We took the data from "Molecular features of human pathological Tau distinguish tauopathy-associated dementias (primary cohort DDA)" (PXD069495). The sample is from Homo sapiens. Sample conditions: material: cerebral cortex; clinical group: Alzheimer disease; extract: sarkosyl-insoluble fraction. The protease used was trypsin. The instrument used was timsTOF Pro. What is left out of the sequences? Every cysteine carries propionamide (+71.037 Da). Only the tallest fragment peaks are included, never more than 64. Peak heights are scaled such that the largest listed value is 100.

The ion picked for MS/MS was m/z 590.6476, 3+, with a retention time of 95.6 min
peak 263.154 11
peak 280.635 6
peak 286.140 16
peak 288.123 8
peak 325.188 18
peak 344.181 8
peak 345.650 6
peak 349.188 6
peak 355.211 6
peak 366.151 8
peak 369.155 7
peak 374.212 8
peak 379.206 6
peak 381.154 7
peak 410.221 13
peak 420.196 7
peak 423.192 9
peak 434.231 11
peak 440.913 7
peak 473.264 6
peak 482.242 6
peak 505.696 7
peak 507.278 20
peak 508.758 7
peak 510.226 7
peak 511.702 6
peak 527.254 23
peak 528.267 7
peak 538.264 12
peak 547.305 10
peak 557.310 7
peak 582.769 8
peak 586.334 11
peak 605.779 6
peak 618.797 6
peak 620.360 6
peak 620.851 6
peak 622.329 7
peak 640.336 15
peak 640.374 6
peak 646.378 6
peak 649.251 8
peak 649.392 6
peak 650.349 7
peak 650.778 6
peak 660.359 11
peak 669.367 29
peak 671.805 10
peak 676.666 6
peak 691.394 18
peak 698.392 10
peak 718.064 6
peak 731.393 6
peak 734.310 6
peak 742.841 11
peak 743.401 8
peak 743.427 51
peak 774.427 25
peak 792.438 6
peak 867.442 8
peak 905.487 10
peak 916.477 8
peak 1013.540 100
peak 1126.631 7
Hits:
  GLDFPNLPYLIDGAHK (near certain)
PTMs: none
Chemical formula: C83H124N20O23
Monoisotopic mass: 1768.9148 Da
Error: +3.5 ppm
Backbone bonds with an ion: 8 of 15
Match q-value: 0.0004
Observed mass: 1768.921 Da
Termini: one end was not made by the enzyme
Identified fragments: y3 at 355.211; y5 at 527.254; y6 at 640.336; y8 at 916.477; y9 at 1013.540; y9^2 at 507.278; y10 at 1126.631; y12^2 at 669.367; b3 at 286.140; y5-NH3 at 510.226; y6-H2O at 622.329; y12-H2O^2 at 660.359; PNL internal at 325.188; DGAH internal at 381.154; PNLPYL internal at 698.392